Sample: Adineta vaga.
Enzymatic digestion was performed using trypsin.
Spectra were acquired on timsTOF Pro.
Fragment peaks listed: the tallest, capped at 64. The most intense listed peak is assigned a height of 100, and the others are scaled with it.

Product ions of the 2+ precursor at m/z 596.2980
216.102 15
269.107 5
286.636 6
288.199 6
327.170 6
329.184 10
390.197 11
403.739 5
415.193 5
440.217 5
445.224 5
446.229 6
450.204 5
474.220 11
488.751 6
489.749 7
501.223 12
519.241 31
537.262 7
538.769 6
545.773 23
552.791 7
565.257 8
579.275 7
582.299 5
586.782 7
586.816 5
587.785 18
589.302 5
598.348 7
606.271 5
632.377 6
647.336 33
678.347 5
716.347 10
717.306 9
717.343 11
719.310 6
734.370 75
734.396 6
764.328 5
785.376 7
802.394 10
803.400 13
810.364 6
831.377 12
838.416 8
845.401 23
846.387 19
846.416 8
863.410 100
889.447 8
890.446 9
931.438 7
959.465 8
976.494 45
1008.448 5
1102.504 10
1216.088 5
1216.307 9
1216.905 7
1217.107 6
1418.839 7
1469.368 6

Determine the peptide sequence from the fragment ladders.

The uncharged mass of the precursor at m/z 596.2980 (2+) is 1190.581 Da.

Reading from the C-terminal end, the y series starts at water plus a proton (19.018):
y(n) 390.197: +371.179 = a stretch that the mass alone does not identify
y(n) 519.241: +129.044 = E
y(n) 647.336: +128.095 = K
y(n) 734.370: +87.034 = S
y(n) 863.410: +129.040 = E
y(n) 976.494: +113.084 = L/I
Whole peptide (MH+) minus the last y ion: 215.09 = perhaps N + T, or Q + S (order unknown)

The b series is read from the N-terminus and starts from a proton (1.007):
b(n) 329.184: +328.177 = a stretch that the mass alone does not identify
b(n) 802.394: +473.210 = a stretch that the mass alone does not identify
b(n) 931.438: +129.044 = E
From the last b ion to the whole peptide (MH+ - H2O): 242.14 = perhaps E + L/I, or K + N (order unknown)

From these steps alone: [gap 215.09]LESKEE[gap 242.14]. L is written for L/I.

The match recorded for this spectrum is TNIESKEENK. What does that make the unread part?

- TN: calculated 215.091, observed 215.09
- NK: calculated 242.138, observed 242.14
Its calculated mass is 1190.578 Da, and the precursor gives 1190.581.

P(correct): 99%
Annotated peaks: 390.197 = y3, 519.241 = y4, 647.336 = y5, 734.370 = y6, 863.410 = y7, 976.494 = y8, 488.751 = y8(2+), 545.773 = y9(2+), 329.184 = b3, 802.394 = b7, 931.438 = b8, 717.343 = y6-NH3, 845.401 = y7-H2O, 846.387 = y7-NH3, 959.465 = y8-NH3, 537.262 = y9-NH3(2+), 440.217 = b4-H2O, 587.785 = p-NH3(2+), 474.220 = internal ESKE